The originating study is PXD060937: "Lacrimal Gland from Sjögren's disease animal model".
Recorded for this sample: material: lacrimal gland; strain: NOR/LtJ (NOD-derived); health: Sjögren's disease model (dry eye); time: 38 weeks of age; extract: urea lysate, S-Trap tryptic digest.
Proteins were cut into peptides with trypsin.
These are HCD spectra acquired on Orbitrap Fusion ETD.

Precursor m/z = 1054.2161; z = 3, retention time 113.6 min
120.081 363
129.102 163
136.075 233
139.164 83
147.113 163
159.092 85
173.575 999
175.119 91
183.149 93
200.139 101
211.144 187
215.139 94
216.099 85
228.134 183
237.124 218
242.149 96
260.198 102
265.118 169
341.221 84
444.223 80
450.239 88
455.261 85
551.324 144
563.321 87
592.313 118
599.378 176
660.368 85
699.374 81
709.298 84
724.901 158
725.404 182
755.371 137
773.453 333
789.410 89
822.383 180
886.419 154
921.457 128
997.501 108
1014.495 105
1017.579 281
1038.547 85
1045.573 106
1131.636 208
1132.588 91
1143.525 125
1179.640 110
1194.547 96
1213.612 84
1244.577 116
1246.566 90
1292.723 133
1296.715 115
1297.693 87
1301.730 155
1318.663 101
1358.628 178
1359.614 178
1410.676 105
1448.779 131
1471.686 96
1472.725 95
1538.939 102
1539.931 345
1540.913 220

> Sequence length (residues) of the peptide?
Residues: 28.

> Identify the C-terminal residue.
Lysine (K).

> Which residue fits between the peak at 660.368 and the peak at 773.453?
That is a gap of 113.085, so it matches leucine or isoleucine (L/I) (residue mass 113.084).

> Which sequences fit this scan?
1. LPPGPTPLPFIGNFLQLNTEQMYNSLMK	almost certain, 98%

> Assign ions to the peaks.
  120.081 Imm-F
  129.102 y1-H2O
  136.075 Imm-Y
  147.113 y1
  183.149 a2
  211.144 b2
  563.321 b6
  592.313 y5
  660.368 b7
  755.371 y6
  773.453 b8
  886.419 y7
  921.457 y15-H2O++
  1017.579 b10
  1143.525 y9
  1244.577 y10
  1301.730 b13
  1358.628 y11
  1448.779 b14
  1471.686 y12

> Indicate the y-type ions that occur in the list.
y1, y5, y6, y7, y9, y10, y11 and y12.

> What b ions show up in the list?
b2, b6, b7, b8, b10, b13 and b14.

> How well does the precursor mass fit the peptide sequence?
The calculated m/z equals 1054.2118; accordingly, the error equals +4.0 ppm.

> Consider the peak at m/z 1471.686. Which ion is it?
The m/z 1471.686 peak is y12, meaning the last 12 residues (LNTEQMYNSLMK), charge 1+.